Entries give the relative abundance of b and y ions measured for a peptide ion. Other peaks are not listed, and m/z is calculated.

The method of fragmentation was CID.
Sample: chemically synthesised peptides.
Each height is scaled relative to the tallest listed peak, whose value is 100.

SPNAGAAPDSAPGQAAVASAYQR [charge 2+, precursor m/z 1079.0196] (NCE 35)
    370.1721,"2" = b4
    427.1936,"2" = b5
    466.2408,"6" = y3
    498.2307,"5" = b6
    537.2780,"8" = y4
    569.2678,"19" = b7
    609.8149,"3" = y12++
    624.3100,"18" = y5
    666.3206,"2" = b8
    695.3471,"35" = y6
    781.3475,"9" = b9
    794.4155,"19" = y7
    830.4079,"3" = y17++
    865.4526,"12" = y8
    868.3795,"4" = b10
    894.4372,"3" = y19++
    929.9557,"5" = y20++
    936.4897,"10" = y9
    939.4166,"32" = b11
    986.9772,"19" = y21++
    1035.5035,"9" = y22++
    1036.4694,"3" = b12
    1064.5483,"4" = y10
    1093.4908,"1" = b13
    1121.5698,"3" = y11
    1218.6226,"100" = y12
    1221.5494,"3" = b14
    1289.6597,"11" = y13
    1292.5865,"5" = b15
    1363.6237,"4" = b16
    1376.6917,"22" = y14
    1462.6921,"10" = b17
    1491.7186,"3" = y15
    1533.7292,"8" = b18
    1588.7714,"100" = y16
    1659.8085,"21" = y17
    1691.7983,"2" = b20
    1730.8456,"2" = y18
    1787.8671,"4" = y19
    1982.9203,"2" = b22

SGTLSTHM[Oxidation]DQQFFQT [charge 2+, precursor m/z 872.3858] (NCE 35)
    359.1925,"2" = b4
    395.1925,"7" = y3
    416.1869,"5" = b8++
    446.2245,"2" = b5
    473.7004,"2" = b9++
    537.7297,"13" = b10++
    542.2609,"18" = y4
    599.2533,"3" = y9++
    601.7590,"10" = b11++
    649.7772,"5" = y10++
    670.3195,"36" = y5
    675.2932,"21" = b12++
    684.3311,"19" = b7
    693.2932,"7" = y11++
    748.8274,"52" = b13++
    749.8352,"41" = y12++
    798.3781,"16" = y6
    800.3590,"6" = y13++
    812.8566,"100" = b14++
    828.8698,"13" = y14++
    831.3665,"8" = b8
    913.4050,"1" = y7
    946.3935,"7" = b9
    1060.4404,"2" = y8
    1074.4520,"12" = b10
    1197.4994,"5" = y9
    1202.5106,"29" = b11
    1298.5470,"3" = y10
    1349.5791,"29" = b12
    1385.5791,"2" = y11
    1496.6475,"26" = b13
    1498.6631,"1" = y12

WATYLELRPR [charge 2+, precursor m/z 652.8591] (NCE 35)
    258.1237,"10" = b2
    272.1717,"22" = y2
    359.1714,"15" = b3
    392.2454,"12" = y6++
    428.2728,"7" = y3
    473.7771,"7" = y7++
    522.2347,"15" = b4
    524.3009,"66" = y8++
    541.3569,"78" = y4
    559.8195,"29" = y9++
    635.3188,"100" = b5
    670.3995,"17" = y5
    764.3614,"7" = b6
    783.4835,"20" = y6
    946.5469,"10" = y7
    1033.5465,"32" = b8
    1047.5946,"12" = y8
    1130.5994,"7" = b9

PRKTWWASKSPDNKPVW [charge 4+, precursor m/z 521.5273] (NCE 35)
    205.0972,"9" = y1
    304.1656,"1" = y2
    335.1952,"5" = b5++
    382.2561,"2" = b3
    401.2183,"4" = y3
    410.2244,"3" = b10+++
    428.2348,"22" = b6++
    442.5753,"2" = b11+++
    463.7534,"13" = b7++
    471.7376,"3" = y8++
    472.2420,"3" = y12+++
    480.9176,"26" = b12+++
    483.3038,"2" = b4
    507.2694,"4" = b8++
    529.3133,"1" = y4
    534.2684,"1" = y13+++
    561.6302,"6" = b14+++
    571.3169,"12" = b9++
    579.3011,"7" = y10++
    593.9811,"8" = b15+++
    614.8329,"26" = b10++
    627.0040,"100" = b16+++
    643.3562,"9" = y5
    663.3593,"2" = b11++
    669.3831,"3" = b5
    707.8593,"11" = y12++
    720.8727,"4" = b12++
    758.3832,"3" = y6
    777.8942,"3" = b13++
    841.9417,"6" = b14++
    855.4359,"5" = y7
    890.4681,"2" = b15++
    926.4995,"1" = b7
    942.4680,"2" = y8

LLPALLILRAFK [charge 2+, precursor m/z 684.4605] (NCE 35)
    227.1754,"1" = b2
    294.1812,"1" = y2
    365.2183,"2" = y3
    395.2653,"4" = b4
    487.3315,"2" = y8++
    508.3493,"6" = b5
    521.3195,"5" = y4
    522.8500,"2" = y9++
    571.3764,"100" = y10++
    621.4334,"6" = b6
    627.9185,"6" = y11++
    634.4035,"7" = y5
    734.5175,"3" = b7
    747.4875,"9" = y6
    847.6016,"1" = b8
    860.5717,"8" = y7
    973.6557,"3" = y8
    1003.7026,"3" = b9
    1044.6929,"1" = y9
    1074.7397,"3" = b10
    1141.7456,"8" = y10
    1221.8082,"5" = b11

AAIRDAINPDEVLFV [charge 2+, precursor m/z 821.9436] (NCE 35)
    265.1547,"9" = y2
    378.2387,"5" = y3
    412.2667,"1" = b4
    477.3072,"2" = y4
    527.2936,"3" = b5
    583.7936,"17" = b11++
    598.3307,"5" = b6
    633.3279,"79" = b12++
    689.8699,"54" = b13++
    711.4148,"35" = b7
    750.9065,"2" = y13++
    763.4041,"100" = b14++
    825.4577,"4" = b8
    932.4724,"19" = y8
    1037.5375,"3" = b10
    1166.5801,"11" = b11
    1231.6205,"1" = y11
    1265.6484,"29" = b12
    1378.7325,"31" = b13

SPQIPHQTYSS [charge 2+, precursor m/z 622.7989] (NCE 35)
    185.0921,"2" = b2
    193.0819,"4" = y2
    313.1506,"11" = b3
    356.1452,"4" = y3
    410.1852,"1" = y7++
    426.2347,"48" = b4
    445.2299,"1" = b8++
    457.1929,"3" = y4
    523.2875,"3" = b5
    526.7616,"22" = b9++
    530.7565,"16" = y9++
    570.2776,"42" = b10++
    579.2829,"17" = y10++
    585.2515,"10" = y5
    660.3464,"6" = b6
    722.3104,"3" = y6
    788.4050,"8" = b7
    819.3632,"100" = y7
    889.4526,"14" = b8
    932.4472,"24" = y8
    1052.5160,"30" = b9
    1060.5059,"3" = y9
    1139.5480,"1" = b10

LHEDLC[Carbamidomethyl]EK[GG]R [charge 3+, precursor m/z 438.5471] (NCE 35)
    175.1190,"7" = y1
    209.1321,"4" = y2++
    251.1503,"17" = b2
    273.6534,"4" = y3++
    304.6556,"14" = b5++
    353.6687,"22" = y4++
    380.1928,"3" = b3
    384.6709,"17" = b6++
    410.2107,"68" = y5++
    417.2568,"36" = y2
    449.1922,"3" = b7++
    467.7242,"3" = y6++
    495.2198,"42" = b4
    532.2455,"29" = y7++
    546.2994,"58" = y3
    570.2611,"7" = b8++
    600.7750,"100" = y8++
    608.3038,"28" = b5
    706.3301,"10" = y4
    768.3345,"6" = b6
    897.3771,"3" = b7